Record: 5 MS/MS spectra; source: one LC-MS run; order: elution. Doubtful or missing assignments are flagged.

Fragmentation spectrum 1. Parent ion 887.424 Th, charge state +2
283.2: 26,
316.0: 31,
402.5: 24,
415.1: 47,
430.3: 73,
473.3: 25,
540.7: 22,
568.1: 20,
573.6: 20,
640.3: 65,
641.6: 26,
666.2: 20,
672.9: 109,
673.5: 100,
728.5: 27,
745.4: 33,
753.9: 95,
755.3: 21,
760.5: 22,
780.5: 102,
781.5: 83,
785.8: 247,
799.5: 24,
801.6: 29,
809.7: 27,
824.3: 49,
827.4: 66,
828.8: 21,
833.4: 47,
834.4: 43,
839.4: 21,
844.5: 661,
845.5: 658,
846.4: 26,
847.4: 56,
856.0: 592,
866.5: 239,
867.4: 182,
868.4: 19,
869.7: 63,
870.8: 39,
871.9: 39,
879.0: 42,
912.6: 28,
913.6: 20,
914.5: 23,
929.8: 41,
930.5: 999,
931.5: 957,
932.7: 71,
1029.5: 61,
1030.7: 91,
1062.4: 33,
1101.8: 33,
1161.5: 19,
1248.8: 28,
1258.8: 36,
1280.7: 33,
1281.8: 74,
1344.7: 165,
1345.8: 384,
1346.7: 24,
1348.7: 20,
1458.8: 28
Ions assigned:
833.4 y7
930.5 y8
1029.5 y9
1344.7 y12
672.9 y12++
785.8 y14++
430.3 b4
745.4 b7
844.5 b8
912.6 y8-H2O
827.4 b8-NH3
1348.7 b13-NH3
913.6 y8-H2O isotope
Peptide candidates:
* FGPQPM[Oxidation]AVPPAQQM[Oxidation]SR (confidence 90%)

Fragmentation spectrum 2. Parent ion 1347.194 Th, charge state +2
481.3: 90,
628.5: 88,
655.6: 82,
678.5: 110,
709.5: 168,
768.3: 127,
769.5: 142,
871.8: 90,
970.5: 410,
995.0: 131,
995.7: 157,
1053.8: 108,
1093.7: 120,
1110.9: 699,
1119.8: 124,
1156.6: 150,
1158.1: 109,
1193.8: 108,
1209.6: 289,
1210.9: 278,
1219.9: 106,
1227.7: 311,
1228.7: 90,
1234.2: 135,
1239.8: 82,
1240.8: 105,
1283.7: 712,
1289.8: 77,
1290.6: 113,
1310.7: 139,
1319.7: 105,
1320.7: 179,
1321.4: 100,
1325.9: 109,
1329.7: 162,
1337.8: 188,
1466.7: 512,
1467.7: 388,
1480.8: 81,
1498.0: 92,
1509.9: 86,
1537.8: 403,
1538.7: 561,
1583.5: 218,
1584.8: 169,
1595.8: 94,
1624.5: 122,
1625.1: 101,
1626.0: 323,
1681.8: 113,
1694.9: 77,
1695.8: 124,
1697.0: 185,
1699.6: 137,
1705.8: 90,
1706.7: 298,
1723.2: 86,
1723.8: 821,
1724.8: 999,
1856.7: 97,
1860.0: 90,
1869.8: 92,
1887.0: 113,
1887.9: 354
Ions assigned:
678.5 y6
970.5 y8
1156.6 y10
1227.7 y11
1119.8 y20++
655.6 b6
995.7 b9
1209.6 b11
1337.8 b12
1466.7 b13
1537.8 b14
769.5 b14++
1723.8 b16
1887.0 b17
1681.8 y15-NH3
709.5 b7-NH3
1093.7 b10-NH3
1319.7 b12-H2O
1320.7 b12-NH3
1705.8 b16-H2O
1869.8 b17-NH3
1509.9 a14
1110.9 b10 or y20-H2O++
1228.7 y11 isotope
1467.7 b13 isotope
1724.8 b16 isotope
Peptide candidates:
* NIVEQAAIRDVQEASVYEGYTLPK (confidence 99%)

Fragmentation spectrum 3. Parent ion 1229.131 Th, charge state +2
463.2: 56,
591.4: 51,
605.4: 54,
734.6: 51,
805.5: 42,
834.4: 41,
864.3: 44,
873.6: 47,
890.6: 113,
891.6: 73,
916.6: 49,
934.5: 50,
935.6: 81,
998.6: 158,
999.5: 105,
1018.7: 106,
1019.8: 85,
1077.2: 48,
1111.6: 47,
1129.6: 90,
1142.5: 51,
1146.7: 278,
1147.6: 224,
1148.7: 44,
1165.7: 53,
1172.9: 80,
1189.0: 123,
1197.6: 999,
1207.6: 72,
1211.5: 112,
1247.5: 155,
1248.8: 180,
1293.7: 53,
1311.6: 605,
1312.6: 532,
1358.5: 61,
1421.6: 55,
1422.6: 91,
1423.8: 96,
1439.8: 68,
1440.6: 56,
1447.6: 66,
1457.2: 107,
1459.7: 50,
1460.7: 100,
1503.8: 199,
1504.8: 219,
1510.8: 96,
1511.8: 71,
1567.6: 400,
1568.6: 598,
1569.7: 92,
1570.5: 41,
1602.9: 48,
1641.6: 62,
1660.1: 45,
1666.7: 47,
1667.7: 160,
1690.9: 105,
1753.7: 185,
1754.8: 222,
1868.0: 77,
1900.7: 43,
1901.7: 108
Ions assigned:
998.6 y8
1311.6 y11
1439.8 y12
1510.8 y13
1567.6 y14
1666.7 y15
1753.7 y16
1172.9 y20++
591.4 b4
890.6 b7
1018.7 b9
1146.7 b10
1459.7 b13
1660.1 b15
1197.6 y10-NH3
1293.7 y11-H2O
1421.6 y12-H2O
1422.6 y12-NH3
873.6 b7-NH3
1129.6 b10-NH3
891.6 b7 isotope
999.5 y8 isotope
1019.8 b9 isotope
1147.6 b10 isotope
1312.6 y11 isotope
1440.6 y12 isotope
1511.8 y13 isotope
1754.8 y16 isotope
Peptide candidates:
* IKYWLSVGAQPTDTVESM[Oxidation]LFR (confidence 99%)

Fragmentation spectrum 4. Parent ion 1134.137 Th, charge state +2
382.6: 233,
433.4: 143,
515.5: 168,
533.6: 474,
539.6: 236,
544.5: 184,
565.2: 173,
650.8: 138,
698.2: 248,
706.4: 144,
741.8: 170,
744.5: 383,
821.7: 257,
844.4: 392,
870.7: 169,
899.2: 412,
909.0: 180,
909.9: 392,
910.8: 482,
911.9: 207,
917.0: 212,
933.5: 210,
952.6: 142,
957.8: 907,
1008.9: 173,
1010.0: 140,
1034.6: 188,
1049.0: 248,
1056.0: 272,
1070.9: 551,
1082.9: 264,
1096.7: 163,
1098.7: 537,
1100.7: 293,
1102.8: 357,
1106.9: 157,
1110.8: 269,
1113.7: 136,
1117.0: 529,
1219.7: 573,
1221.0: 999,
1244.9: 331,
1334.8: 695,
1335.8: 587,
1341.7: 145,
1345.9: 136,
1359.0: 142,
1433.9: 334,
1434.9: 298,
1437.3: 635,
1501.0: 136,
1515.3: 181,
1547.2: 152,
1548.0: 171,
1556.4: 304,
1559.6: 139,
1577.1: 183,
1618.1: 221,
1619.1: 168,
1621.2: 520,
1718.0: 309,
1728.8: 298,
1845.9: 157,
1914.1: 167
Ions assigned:
1008.9 y8
1219.7 y10
1334.8 y11
1433.9 y12
1618.1 y14
909.0 y16++
650.8 b6
933.5 b9
1359.0 b13
1010.0 y8 isotope
1335.8 y11 isotope
1434.9 y12 isotope
1619.1 y14 isotope
Peptide candidates:
* LQIPVVAIVDPNVPLEFFEK (confidence 90%)

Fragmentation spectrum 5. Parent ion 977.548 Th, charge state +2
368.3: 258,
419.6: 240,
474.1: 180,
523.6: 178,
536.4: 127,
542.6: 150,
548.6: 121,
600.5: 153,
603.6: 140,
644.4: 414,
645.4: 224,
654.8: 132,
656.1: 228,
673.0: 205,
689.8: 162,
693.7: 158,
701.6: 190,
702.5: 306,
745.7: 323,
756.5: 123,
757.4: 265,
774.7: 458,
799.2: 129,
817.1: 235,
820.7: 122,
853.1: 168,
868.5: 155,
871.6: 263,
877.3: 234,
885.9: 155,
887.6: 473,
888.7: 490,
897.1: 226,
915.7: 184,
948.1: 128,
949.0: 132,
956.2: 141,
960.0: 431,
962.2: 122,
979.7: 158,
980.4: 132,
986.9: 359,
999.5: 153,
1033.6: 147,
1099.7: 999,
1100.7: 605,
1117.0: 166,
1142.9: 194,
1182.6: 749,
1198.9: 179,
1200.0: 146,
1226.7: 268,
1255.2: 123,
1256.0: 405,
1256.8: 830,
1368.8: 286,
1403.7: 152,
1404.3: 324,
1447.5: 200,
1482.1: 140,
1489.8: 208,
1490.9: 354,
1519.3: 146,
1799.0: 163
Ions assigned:
419.6 y4
774.7 y7
887.6 y8
986.9 y9
1099.7 y10
1198.9 y11
1256.0 y12
745.7 y14++
756.5 b7
1100.7 y10 isotope
1200.0 y11 isotope
Peptide candidates:
* SDVYSFGVLVLEIISGKK (confidence 50%)
* SDVYSFGVLVLEILSGKK (confidence 50%)
The sequence fits with Ile and with Leu.

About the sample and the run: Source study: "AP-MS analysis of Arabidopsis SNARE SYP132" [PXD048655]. Sampled organism(s): Arabidopsis thaliana. The digestion used trypsin. Setup: LTQ Orbitrap Elite, CID. The fragment scans are low resolution (about ±0.5 m/z).